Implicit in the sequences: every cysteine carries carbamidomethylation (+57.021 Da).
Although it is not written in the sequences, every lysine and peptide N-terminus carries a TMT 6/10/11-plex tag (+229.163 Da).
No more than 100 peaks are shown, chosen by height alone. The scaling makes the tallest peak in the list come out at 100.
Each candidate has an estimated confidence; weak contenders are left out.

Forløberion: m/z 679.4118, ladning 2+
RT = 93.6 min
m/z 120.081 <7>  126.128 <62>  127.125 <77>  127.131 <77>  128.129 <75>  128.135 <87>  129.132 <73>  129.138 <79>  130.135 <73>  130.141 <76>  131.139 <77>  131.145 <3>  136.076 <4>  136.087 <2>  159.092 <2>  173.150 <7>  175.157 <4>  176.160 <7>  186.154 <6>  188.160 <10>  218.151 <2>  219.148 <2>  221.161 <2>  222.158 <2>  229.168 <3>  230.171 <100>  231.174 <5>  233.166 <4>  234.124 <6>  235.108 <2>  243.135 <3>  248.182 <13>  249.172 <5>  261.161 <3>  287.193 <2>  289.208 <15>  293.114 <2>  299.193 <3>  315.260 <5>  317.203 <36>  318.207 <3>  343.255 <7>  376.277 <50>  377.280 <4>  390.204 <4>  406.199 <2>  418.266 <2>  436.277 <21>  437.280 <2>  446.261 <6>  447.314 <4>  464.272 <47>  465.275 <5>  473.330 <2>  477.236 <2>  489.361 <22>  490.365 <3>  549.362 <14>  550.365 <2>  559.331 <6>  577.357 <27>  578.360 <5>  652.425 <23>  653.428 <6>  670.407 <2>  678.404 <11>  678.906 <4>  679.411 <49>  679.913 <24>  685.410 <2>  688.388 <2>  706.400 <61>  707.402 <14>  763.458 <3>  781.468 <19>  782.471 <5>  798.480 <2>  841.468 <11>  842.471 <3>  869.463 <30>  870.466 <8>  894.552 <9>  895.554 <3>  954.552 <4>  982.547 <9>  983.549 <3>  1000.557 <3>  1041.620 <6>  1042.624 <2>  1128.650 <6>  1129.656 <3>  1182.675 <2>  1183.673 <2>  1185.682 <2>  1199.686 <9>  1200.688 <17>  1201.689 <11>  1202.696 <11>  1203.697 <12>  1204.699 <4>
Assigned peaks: 376.277: y1 +K; 489.361: y2 +I; 652.425: y3 +Y; 781.468: y4 +E; 894.552: y5 +I; 1041.620: y6 +F; 317.203: b1 +S; 464.272: b2 +F; 577.357: b3 +I; 706.400: b4 +E; 869.463: b5 +Y; 982.547: b6 +I; 763.458: y4-H2O; 446.261: b2-H2O; 688.388: b4-H2O; 289.208: a1; 436.277: a2; 549.362: a3; 678.404: a4; 841.468: a5; 954.552: a6; 670.407: p-H2O++; 679.411: p++; 233.166: int. FI-CO; 243.135: int. IE; 261.161: int. FI; 293.114: int. EY; 390.204: int. FIE; 406.199: int. IEY; 120.081: immonium F; 136.076: immonium Y; 230.171: intact tag; 126.128: tag reporter; 127.125: tag reporter; 127.131: tag reporter; 128.129: tag reporter; 128.135: tag reporter; 129.132: tag reporter; 129.138: tag reporter; 130.135: tag reporter; 130.141: tag reporter; 131.139: tag reporter; 131.145: tag reporter; 231.174: intact tag M+1; 318.207: b1 M+1; 377.280: y1 M+1; 437.280: a2 M+1; 465.275: b2 M+1; 490.365: y2 M+1; 550.365: a3 M+1; 578.360: b3 M+1; 653.428: y3 M+1; 679.913: p++ M+1; 707.402: b4 M+1; 782.471: y4 M+1; 842.471: a5 M+1; 870.466: b5 M+1; 895.554: y5 M+1; 983.549: b6 M+1; 1042.624: y6 M+1
Sequences that fit:
* SFIEYIK (prob. 90%)
* SFIEYLK (prob. 5%)
Mass alone cannot separate the I and L versions.
Modified residues: only the fixed ones; Theoretical neutral mass: 1356.8059 Da; Mass error: +2.3 ppm; Intensity explained: 88%; Bonds covered: 6 of 6; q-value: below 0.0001; Order not fixed by the main ion series: none

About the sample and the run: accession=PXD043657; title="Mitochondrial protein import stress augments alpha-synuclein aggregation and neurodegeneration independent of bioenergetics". Source species: Mus musculus. Conditions of this sample: material: spinal cord, Triton X-100 insoluble fraction; extract: 0.5% Triton X-100 insoluble fraction. Proteins were cut into peptides with trypsin. Spectrometer: Orbitrap Fusion Lumos.